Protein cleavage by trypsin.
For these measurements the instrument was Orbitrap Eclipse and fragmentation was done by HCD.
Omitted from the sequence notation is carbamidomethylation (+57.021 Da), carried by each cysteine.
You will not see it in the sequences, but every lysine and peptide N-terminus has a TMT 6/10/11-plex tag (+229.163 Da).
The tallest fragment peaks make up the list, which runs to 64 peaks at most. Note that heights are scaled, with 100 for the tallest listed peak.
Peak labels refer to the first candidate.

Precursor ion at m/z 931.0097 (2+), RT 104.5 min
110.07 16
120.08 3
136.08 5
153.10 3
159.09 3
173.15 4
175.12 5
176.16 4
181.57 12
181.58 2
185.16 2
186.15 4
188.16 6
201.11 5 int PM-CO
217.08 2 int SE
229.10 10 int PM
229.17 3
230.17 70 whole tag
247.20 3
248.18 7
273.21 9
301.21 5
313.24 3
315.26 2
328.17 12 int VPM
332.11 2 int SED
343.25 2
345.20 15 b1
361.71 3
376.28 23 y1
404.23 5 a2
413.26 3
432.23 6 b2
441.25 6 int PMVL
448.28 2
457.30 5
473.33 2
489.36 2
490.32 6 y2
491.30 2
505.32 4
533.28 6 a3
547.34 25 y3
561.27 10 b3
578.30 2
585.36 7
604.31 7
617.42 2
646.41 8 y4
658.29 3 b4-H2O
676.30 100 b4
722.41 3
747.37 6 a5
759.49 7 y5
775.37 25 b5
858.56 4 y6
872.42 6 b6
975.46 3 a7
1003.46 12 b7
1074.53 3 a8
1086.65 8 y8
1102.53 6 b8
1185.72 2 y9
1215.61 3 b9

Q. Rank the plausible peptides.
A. DSEDVPMVLVGNK (confident, 99%)

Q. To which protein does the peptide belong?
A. GTPase KRas (Kras, P32883), residues 105 to 117.